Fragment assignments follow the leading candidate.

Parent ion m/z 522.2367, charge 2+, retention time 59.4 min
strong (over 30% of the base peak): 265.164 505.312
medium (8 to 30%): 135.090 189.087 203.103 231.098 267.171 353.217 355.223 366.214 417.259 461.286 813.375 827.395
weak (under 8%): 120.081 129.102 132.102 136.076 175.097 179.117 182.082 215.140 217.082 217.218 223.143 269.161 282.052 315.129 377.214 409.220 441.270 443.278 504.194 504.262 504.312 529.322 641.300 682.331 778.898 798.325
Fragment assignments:
y1	132.102
y2	269.161
y3	366.214
y6	682.331
y7	813.375
b2	231.098
a2	203.103
First choice: TEMAMNPHI
Estimated probability: 90%
Chemical formula: C43H70N12O14S2 | Theoretical neutral mass: 1042.4576 Da | Precursor mass error: +1.2 ppm | Cleavages seen: 5 of 8 | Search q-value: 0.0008 | Taxon: Homo sapiens | Measured neutral mass: 1042.459 Da

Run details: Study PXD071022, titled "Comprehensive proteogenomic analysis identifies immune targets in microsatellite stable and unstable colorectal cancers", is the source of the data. Species sampled: Homo sapiens. Experimental condition: material: primary tumor tissue (large intestine); clinical group: mucinous adenocarcinoma; extract: HLA class I peptides (W6/32 immunoprecipitation). Digestion: none; peptides measured without protease treatment. Data were collected on Orbitrap Ascend.